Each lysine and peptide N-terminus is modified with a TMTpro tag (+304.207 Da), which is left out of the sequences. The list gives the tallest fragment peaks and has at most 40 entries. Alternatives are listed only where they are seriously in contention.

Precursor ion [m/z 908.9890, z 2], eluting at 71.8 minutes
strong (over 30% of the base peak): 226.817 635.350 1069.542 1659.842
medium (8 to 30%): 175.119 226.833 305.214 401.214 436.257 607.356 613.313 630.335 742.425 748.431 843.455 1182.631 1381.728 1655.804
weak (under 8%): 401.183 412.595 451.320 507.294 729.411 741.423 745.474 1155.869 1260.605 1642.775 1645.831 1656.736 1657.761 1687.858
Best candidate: MAQIPENVPMNLR
Estimated confidence: near certain, 99%
Runners-up: none
Theoretical neutral mass: 1815.9660 Da | Intensity explained: 46% | Bonds covered: 8 of 12 | Measured neutral mass: 1815.963 Da
Peak annotations:
y1: 175.12
intact tag: 305.21
b1: 436.26
b2: 507.29
a3: 607.36
y5-NH3: 613.31
y5: 630.34
b3: 635.35
y6: 729.41
b4: 748.43
y7: 843.46
y9: 1069.54
y10: 1182.63
y12: 1381.73

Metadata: The proteins underwent trypsin digestion. Acquisition instrument: Orbitrap Fusion Lumos.